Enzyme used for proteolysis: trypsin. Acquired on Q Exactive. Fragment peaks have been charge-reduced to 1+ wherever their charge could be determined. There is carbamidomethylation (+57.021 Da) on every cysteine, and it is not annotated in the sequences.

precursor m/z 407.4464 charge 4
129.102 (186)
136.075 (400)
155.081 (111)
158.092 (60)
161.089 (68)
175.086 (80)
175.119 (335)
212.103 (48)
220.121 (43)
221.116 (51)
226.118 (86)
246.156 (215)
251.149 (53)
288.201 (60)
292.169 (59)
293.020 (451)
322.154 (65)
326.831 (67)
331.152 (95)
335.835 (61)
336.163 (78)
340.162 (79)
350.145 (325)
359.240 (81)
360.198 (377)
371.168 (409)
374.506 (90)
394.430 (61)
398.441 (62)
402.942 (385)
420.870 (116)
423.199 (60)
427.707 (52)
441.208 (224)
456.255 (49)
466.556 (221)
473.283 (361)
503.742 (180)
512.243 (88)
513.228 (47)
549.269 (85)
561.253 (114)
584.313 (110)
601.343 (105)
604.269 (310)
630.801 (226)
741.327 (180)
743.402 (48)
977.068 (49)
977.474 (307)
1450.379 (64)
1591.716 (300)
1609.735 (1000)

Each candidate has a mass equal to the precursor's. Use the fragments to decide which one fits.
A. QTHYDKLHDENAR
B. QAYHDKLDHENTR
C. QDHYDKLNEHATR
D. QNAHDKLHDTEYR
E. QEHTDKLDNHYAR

A

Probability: 99%
Assigned peaks:
  175.119 y1
  246.156 y2
  360.198 y3
  604.269 y5
  741.327 y6
  371.168 y6^2
  427.707 y7^2
  549.269 y9^2
  630.801 y10^2
  420.870 y10^3
  466.556 y11^3
  423.199 b10^3
  158.092 y1-17
  212.103 b2-18
  350.145 b3-17
  175.086 b3-18^2
  503.742 b8-17^2
  561.253 b9-17^2
  402.942 p-18^4
  251.149 int LH
  136.075 imm Y